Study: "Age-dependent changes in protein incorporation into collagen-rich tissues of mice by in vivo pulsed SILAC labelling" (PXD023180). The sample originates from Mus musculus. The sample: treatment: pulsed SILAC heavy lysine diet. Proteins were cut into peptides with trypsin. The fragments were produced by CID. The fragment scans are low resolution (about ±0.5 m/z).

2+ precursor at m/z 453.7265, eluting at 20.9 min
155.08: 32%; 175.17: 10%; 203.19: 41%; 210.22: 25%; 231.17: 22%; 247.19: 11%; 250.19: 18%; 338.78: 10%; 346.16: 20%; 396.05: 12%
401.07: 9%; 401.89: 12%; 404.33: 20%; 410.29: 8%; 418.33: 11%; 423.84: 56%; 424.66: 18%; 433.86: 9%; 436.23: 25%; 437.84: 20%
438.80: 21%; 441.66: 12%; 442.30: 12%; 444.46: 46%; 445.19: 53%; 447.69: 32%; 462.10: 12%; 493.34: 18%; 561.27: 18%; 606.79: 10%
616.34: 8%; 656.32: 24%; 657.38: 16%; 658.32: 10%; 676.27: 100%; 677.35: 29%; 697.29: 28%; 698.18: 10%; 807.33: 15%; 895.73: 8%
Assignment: VMDVHDGK(+6.02)
Est. probability: 99%
Elemental formula: C31[13C]6H61N11O13S | Monoisotopic mass: 905.4372 Da | Mass error: +1.3 ppm | Intensity explained: 45% | Stretches of unproven order: H5-D6, G7-K8
Ions assigned:
| m/z | ion |
|---|---|
| 210.22 | y2+ |
| 462.10 | y4+ |
| 561.27 | y5+ |
| 676.27 | y6+ |
| 338.78 | y6++ |
| 807.33 | y7+ |
| 404.33 | y7++ |
| 231.17 | b2+ |
| 346.16 | b3+ |
| 697.29 | b6+ |
| 203.19 | a2+ |
| 444.46 | parent-H2O++ |
| 677.35 | y6+ 13C |
| 698.18 | b6+ 13C |